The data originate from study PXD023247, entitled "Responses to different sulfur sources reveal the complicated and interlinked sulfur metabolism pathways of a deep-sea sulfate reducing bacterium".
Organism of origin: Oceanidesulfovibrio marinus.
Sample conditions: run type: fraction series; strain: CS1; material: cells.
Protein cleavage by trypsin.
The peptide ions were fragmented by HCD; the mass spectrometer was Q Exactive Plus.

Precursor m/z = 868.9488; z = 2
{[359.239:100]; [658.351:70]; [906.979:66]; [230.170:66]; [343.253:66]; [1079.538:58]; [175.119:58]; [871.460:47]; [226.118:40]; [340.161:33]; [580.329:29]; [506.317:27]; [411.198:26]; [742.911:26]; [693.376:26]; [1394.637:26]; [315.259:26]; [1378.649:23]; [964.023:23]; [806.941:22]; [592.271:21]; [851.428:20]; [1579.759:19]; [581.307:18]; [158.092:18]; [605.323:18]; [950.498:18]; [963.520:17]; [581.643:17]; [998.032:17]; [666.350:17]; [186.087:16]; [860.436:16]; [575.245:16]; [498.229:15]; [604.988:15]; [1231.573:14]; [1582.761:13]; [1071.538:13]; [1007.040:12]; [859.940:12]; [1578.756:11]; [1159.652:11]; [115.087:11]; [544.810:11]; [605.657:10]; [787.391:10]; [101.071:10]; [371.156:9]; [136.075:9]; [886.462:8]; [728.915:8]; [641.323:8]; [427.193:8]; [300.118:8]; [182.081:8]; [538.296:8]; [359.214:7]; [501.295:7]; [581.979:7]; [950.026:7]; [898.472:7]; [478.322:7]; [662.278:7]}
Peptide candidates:
- [TMT6plex]-LYC[Carbamidomethyl]GQVEPSDALR (secure, 99%)
Molecular formula: C72[13C]4H122N19[15N]O24S
Calculated mass: 1735.8766 Da
Matched intensity: 52%
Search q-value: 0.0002
Species: Oceanidesulfovibrio marinus
Precursor neutral mass: 1735.883 Da
Order taken from the database: G4-Q5, P8-D10, A11-L12
Labelled peaks:
* 101.071 = immonium Q
* 136.075 = immonium Y
* 158.092 = y1-NH3+
* 175.119 = y1+
* 186.087 = int GQ
* 230.170 = cleaved tag
* 300.118 = int PSD
* 315.259 = a1+
* 343.253 = b1+
* 359.239 = y3+
* 371.156 = int PSDA
* 478.322 = a2+
* 506.317 = b2+
* 641.323 = y6-NH3+
* 658.351 = y6+
* 666.350 = b3+
* 787.391 = y7+
* 851.428 = b5+
* 859.940 = precursor-H2O++
* 860.436 = precursor-NH3++
* 886.462 = y8+
* 950.498 = b6+
* 1071.538 = y10+
* 1079.538 = b7+
* 1231.573 = y11+
* 1378.649 = b10+
* 1394.637 = y12+